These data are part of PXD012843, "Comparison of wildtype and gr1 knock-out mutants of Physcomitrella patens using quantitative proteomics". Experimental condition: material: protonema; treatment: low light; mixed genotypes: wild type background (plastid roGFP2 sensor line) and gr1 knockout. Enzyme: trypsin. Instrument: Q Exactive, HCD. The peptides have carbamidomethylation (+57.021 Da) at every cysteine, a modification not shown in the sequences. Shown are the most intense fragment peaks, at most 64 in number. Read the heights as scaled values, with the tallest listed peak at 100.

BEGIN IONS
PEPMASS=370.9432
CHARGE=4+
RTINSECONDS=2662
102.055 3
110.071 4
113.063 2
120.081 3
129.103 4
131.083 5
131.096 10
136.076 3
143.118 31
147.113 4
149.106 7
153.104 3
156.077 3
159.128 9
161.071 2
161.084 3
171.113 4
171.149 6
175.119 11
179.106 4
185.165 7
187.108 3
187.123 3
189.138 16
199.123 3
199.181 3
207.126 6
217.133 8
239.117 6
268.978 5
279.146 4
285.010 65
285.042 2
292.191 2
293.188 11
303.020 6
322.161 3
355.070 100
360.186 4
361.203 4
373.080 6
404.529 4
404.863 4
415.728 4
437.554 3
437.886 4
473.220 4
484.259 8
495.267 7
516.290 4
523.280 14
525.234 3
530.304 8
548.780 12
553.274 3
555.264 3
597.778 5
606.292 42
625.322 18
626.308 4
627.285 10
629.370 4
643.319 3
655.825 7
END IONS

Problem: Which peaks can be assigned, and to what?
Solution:
102.055: imm(E)
110.071: imm(H)
143.118: a_2
153.104: b_2-H2O
171.113: b_2
175.119: y_1
404.529: y_9(3+)
404.863: y_9(3+) isotope
415.728: y_6(2+)
437.554: y_10(3+)
437.886: y_10(3+) isotope
484.259: y_7(2+)
548.780: y_8(2+)
597.778: y_9-NH3(2+)
606.292: y_9(2+)
655.825: y_10(2+)

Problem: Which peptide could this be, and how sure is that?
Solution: {"AVVDEHREELQR": "almost certain, 99%"}

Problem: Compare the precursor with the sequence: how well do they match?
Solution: Compared with the calculated m/z (370.9430), the error amounts to +0.5 ppm.

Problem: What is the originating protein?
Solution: CBS domain-containing protein (LOC112293903, A9REC2), residues 188 to 199; it is shared, with other genes numbering 1.